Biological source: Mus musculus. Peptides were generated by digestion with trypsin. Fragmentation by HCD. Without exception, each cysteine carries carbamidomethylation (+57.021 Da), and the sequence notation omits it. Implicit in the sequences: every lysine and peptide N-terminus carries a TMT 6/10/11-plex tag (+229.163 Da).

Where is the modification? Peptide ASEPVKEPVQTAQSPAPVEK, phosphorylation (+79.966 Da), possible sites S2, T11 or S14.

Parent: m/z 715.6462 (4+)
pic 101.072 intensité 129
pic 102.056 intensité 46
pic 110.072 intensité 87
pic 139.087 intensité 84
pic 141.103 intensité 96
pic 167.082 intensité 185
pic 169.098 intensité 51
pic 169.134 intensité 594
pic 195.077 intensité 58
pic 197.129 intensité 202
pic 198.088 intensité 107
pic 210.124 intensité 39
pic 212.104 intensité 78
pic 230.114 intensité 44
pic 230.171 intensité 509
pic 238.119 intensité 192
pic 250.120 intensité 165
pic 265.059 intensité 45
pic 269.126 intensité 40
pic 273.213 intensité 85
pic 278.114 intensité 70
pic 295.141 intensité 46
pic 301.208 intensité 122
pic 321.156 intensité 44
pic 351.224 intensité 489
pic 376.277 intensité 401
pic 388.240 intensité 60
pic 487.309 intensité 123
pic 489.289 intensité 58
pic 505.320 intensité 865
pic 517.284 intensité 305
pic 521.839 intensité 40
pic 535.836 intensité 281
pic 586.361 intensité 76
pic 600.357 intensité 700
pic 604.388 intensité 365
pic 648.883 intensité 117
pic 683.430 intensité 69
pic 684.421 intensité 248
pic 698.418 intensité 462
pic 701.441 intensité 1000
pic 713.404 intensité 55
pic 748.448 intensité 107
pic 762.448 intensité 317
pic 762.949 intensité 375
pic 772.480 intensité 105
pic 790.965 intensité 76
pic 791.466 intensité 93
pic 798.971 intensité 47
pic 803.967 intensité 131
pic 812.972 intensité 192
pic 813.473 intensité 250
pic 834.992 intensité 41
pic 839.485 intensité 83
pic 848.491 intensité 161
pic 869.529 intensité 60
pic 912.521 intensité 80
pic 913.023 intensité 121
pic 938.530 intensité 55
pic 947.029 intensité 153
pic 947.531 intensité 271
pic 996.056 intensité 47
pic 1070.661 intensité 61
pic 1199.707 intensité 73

S14 bears the modification, and the peptide is ASEPVKEPVQTAQS[Phospho]PAPVEK. On the basis of b(11)++ at 812.972, b(12)++ at 848.491 and b(13)++ at 912.521, the site that fits is S14, not T11. With the modification on S14 there is a fit to b(7)++ at 600.357, b(9)++ at 698.418 and b(10)++ at 762.448; with it on S2 there is not.

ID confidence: 95%
Fragment assignments:
  701.44 y(4)
  505.32 y(2)
  600.36 b(7)++
  169.13 PV-CO internal
  230.17 cleaved tag
  351.22 y(4)++
  698.42 b(9)++
  376.28 y(1)
  762.95 b(10)++ M+1
  604.39 y(3)
  762.45 b(10)++
  517.28 b(3)
  535.84 b(6)++
  947.53 b(14)-H3PO4++ M+1
  813.47 b(11)++ M+1
  684.42 y(4)-NH3
  197.13 PV internal
  812.97 b(11)++
  848.49 b(12)++
  947.03 b(14)-H3PO4++
  803.97 b(11)-H2O++
  101.07 immonium Q
  487.31 y(2)-H2O
  301.21 b(1)
  913.02 b(13)++ M+1
  648.88 b(8)++
  772.48 y(5)
  141.10 PA-CO internal
  273.21 a(1)
  839.49 b(12)-H2O++
  912.52 b(13)++
  212.10 QT-H2O internal
  1199.71 b(7)
  683.43 y(4)-H2O
  1070.66 b(6)
  869.53 y(6)
  388.24 b(2)
  489.29 a(3)
  713.40 b(5)
  169.10 PA internal
  102.06 immonium E
  265.06 S[Phospho]P internal
  230.11 QT internal